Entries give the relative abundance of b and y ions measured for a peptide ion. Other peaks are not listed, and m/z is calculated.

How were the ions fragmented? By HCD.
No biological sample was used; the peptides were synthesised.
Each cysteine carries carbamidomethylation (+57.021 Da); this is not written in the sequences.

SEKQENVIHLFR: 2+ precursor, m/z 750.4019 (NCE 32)
• 175.119=0.25 "y1+"
• 217.082=0.09 "b2+"
• 322.187=0.30 "y2+"
• 345.177=0.11 "b3+"
• 435.271=0.34 "y3+"
• 473.235=0.31 "b4+"
• 514.288=0.02 "y8++"
• 572.330=0.78 "y4+"
• 578.317=0.10 "y9++"
• 602.278=0.14 "b5+"
• 642.365=0.89 "y10++"
• 685.414=0.64 "y5+"
• 706.886=0.07 "y11++"
• 716.321=0.05 "b6+"
• 784.483=0.28 "y6+"
• 815.389=0.08 "b7+"
• 898.526=0.61 "y7+"
• 928.473=0.10 "b8+"
• 1027.568=1.00 "y8+"
• 1065.532=0.12 "b9+"
• 1155.627=0.97 "y9+"
• 1178.616=0.08 "b10+"
• 1283.722=0.11 "y10+"
• 1325.685=0.06 "b11+"

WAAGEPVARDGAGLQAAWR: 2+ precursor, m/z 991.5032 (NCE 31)
• 175.119=0.09 "y1+"
• 258.124=0.04 "b2+"
• 361.198=0.01 "y2+"
• 515.225=0.02 "b5+"
• 734.394=0.23 "y14++"
• 798.916=1.00 "y15++"
• 827.426=0.02 "y16++"
• 862.945=0.02 "y17++"
• 872.474=0.01 "y8+"
• 929.495=0.16 "y9+"
• 938.484=0.02 "b9+"
• 1044.522=0.04 "y10+"
• 1053.511=0.13 "b10+"
• 1550.771=0.01 "b16+"
• 1596.824=0.13 "y15+"
• 1621.808=0.01 "b17+"
• 1807.887=0.03 "b18+"

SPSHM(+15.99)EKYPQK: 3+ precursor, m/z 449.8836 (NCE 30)
• 147.113=0.38 "y1+"
• 185.092=0.46 "b2+"
• 372.224=0.73 "y3+"
• 407.182=0.09 "b7++"
• 470.234=0.12 "y7++"
• 535.287=0.17 "y4+"
• 538.763=0.33 "y8++"
• 582.279=1.00 "y9++"
• 630.806=0.46 "y10++"
• 939.460=0.14 "y7+"

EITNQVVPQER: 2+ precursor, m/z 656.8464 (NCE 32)
• 175.119=0.06 "y1+"
• 243.134=0.07 "b2+"
• 304.162=0.01 "y2+"
• 314.674=0.01 "y5++"
• 428.238=0.01 "y7++"
• 432.220=0.02 "y3+"
• 458.225=0.03 "b4+"
• 529.273=1.00 "y4+"
• 535.783=0.01 "y9++"
• 586.283=0.05 "b5+"
• 628.341=0.52 "y5+"
• 685.352=0.03 "b6+"
• 727.410=0.41 "y6+"
• 784.420=0.01 "b7+"
• 855.468=0.15 "y7+"
• 969.511=0.14 "y8+"
• 1070.559=0.16 "y9+"